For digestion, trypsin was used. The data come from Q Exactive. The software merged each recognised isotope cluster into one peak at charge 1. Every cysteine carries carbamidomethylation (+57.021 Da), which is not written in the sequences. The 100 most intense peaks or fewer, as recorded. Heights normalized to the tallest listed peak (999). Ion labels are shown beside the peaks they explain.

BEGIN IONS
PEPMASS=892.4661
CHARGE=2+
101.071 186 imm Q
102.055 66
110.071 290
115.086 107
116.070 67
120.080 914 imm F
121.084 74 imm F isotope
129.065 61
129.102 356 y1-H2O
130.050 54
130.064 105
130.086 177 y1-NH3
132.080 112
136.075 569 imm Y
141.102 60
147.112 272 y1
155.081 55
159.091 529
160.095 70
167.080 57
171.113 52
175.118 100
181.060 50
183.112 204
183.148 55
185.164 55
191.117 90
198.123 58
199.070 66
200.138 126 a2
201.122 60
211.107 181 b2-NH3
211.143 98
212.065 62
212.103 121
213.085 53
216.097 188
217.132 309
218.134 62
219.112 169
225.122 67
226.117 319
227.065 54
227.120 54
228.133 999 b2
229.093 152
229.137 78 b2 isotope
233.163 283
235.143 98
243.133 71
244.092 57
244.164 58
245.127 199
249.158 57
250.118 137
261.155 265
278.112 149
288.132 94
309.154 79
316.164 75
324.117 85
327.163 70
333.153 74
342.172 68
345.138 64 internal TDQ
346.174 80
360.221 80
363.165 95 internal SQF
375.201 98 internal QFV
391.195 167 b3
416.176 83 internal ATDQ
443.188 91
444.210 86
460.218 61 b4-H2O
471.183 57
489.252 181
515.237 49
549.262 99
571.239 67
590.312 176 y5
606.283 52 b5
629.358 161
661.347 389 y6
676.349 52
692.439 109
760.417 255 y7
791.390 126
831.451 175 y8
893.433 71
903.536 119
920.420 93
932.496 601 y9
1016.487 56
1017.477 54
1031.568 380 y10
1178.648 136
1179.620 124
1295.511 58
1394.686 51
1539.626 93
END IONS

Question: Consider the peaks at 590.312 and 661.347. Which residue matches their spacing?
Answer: The observed gap, 71.035, agrees with the residue mass of alanine (A), 71.037.

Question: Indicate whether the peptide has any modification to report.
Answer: No reportable modification.

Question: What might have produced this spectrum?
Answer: LNYSQFVTAVATDQVK, probability 0.99

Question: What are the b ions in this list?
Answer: b2, b3 and b5.